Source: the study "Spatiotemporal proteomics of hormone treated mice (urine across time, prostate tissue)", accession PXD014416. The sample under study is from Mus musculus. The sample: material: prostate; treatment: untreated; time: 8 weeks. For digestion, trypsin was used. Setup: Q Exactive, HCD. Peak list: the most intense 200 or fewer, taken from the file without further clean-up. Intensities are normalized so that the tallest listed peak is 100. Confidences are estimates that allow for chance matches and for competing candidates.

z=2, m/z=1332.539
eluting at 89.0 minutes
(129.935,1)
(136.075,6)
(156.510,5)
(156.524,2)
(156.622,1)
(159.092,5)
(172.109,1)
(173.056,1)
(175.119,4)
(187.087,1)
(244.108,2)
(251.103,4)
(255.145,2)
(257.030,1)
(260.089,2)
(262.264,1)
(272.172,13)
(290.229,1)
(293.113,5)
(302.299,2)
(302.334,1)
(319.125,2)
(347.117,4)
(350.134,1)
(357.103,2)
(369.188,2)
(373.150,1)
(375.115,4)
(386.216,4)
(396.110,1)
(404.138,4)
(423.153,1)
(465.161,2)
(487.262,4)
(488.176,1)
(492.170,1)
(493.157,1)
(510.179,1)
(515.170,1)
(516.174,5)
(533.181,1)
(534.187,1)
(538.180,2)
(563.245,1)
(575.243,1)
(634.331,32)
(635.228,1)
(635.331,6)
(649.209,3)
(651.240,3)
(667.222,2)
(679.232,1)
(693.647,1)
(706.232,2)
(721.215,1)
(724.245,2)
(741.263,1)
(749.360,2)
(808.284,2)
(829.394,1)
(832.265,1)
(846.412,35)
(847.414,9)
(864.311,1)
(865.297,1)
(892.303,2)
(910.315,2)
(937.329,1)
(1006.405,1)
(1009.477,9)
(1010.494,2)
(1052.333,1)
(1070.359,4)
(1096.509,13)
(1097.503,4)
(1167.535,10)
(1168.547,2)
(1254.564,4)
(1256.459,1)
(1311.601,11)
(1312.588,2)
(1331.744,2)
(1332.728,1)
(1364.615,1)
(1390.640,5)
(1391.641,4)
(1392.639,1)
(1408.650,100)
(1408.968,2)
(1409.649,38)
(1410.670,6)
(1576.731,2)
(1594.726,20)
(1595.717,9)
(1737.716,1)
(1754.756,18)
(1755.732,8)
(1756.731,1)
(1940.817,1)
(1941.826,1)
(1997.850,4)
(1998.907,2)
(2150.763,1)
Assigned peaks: 175.119 y1 +R, 272.172 y2 +P, 386.216 y3 +N, 487.262 y4 +T, 634.331 y5 +F, 749.360 y6 +D, 846.412 y7 +P, 1009.477 y8 +Y, 1096.509 y9 +S, 1167.535 y10 +A, 1254.564 y11 +S, 1311.601 y12 +G, 1408.650 y13 +P, 1594.726 y14 +W, 1754.756 y15 +C(cam), 1940.817 y16 +W, 1997.850 y17 +G, 173.056 b2 +DG, 260.089 b3 +S, 375.115 b4 +D, 538.180 b5 +Y, 667.222 b6 +E, 724.245 b7 +G, 910.315 b8 +W, 1070.359 b9 +C(cam), 255.145 y2-NH3, 369.188 y3-NH3, 829.394 y7-NH3, 1390.640 y13-H2O, 1576.731 y14-H2O, 1737.716 y15-NH3, 357.103 b4-H2O, 649.209 b6-H2O, 706.232 b7-H2O, 892.303 b8-H2O, 1052.333 b9-H2O, 244.108 GW internal, 251.103 SY internal, 293.113 YE internal, 319.125 WC(cam)-CO internal, 347.117 WC(cam) internal, 350.134 YEG internal, 373.150 EGW internal, 404.138 GWC(cam) internal, 423.153 GSDY internal, 465.161 DYEG internal, 533.181 EGWC(cam) internal, 563.245 PGSASY internal, 575.243 PDFTN internal, 136.075 immonium Y, 159.092 immonium W, 635.331 y5 isotope, 847.414 y7 isotope, 1097.503 y9 isotope, 1168.547 y10 isotope, 1391.641 y13-H2O isotope, 1392.639 y13-H2O 2nd isotope, 1409.649 y13 isotope, 1595.717 y14 isotope, 1941.826 y16 isotope
What it could be:
- DGSDYEGWC(cam)WPGSASYPDFTNPR - 99%
PTMs: carbamidomethylation on C9 | Elemental formula: C118H154N30O40S | Calculated monoisotopic mass: 2663.0659 Da | Matched intensity: 86% | Bond coverage: 21 of 22 | Protein's organism: Mus musculus | Precursor neutral mass: 2663.063 Da | Stretches of unproven order: D1-G2